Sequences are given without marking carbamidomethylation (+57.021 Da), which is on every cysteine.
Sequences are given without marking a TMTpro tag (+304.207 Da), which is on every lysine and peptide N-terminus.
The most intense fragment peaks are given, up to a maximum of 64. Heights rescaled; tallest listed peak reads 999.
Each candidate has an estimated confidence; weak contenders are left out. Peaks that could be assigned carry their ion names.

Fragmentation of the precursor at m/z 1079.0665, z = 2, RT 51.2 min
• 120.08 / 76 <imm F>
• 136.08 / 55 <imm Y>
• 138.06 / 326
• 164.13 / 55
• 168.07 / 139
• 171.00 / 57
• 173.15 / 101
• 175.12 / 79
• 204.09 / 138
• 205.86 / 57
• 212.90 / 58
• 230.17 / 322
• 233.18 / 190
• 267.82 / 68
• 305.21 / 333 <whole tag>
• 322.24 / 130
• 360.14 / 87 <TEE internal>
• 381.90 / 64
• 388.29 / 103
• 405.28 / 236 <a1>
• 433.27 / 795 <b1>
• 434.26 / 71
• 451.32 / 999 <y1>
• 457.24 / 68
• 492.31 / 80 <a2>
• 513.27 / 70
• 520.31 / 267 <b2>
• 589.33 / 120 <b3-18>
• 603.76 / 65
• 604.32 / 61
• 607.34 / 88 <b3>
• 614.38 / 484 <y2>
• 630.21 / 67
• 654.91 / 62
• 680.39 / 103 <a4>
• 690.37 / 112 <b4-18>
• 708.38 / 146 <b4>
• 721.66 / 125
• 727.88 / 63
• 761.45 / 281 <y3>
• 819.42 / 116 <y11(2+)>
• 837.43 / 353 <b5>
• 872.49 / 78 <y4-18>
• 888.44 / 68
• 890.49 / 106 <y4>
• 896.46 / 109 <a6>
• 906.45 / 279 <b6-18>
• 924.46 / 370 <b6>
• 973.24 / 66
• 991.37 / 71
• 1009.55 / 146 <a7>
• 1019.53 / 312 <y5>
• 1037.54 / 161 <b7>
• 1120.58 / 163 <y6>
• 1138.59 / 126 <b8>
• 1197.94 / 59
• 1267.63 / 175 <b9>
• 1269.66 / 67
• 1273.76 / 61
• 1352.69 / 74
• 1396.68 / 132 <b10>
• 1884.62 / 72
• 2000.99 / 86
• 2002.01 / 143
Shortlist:
#1 QSSTESITEEFYK | very strong
Monoisotopic mass: 2156.1134 Da
Precursor error: +2.3 ppm
Intensity explained: 68%
Bond coverage: 12 of 12
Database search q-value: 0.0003
Observed mass: 2156.118 Da
Residues whose order the peaks leave open: none

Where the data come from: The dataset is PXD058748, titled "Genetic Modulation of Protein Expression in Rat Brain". Species: Rattus norvegicus. The peptides result from digestion with trypsin. The mass spectrometer used was Orbitrap Fusion, with HCD as the fragmentation method.